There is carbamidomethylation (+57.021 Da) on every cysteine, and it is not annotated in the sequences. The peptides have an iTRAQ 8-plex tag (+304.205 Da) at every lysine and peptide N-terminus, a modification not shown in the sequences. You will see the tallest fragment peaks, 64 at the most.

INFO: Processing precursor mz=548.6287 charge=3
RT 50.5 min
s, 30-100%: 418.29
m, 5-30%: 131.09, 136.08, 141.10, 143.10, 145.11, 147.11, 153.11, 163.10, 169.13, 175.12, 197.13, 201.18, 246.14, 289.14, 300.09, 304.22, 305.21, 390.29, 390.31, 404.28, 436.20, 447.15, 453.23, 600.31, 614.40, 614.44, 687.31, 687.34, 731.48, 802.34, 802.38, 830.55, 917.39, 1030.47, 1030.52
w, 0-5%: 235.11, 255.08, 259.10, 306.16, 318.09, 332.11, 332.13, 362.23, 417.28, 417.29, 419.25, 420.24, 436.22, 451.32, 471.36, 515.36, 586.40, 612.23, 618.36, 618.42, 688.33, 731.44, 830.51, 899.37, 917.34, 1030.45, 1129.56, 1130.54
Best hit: LPVLDDSFFMR
Confidence in the match: 99%
PTMs: only the fixed ones
Precursor error: -3.2 ppm
Matched intensity: 51%
Bond coverage: 9 of 10
Neutral mass: 1642.864 Da
Annotated peaks: 418.29 b1, 917.39 y7, 687.34 y5, 1030.47 y8, 305.21 whole tag, 175.12 y1, 289.14 y2-NH3, 802.34 y6, 169.13 int. PV-CO, 436.20 y3-NH3, 453.23 y3, 197.13 int. PV, 235.11 int. SF, 318.09 int. DDS, 515.36 b2, 306.16 y2, 899.37 y7-H2O

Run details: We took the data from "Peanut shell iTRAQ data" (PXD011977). Organism: Arachis hypogaea. The sample: run type: fraction series; material: shell; extract: high-pH reversed-phase peptide fraction; itraq channels: mixed treatment conditions. Proteins were subjected to digestion with trypsin. Spectra from TripleTOF 5600.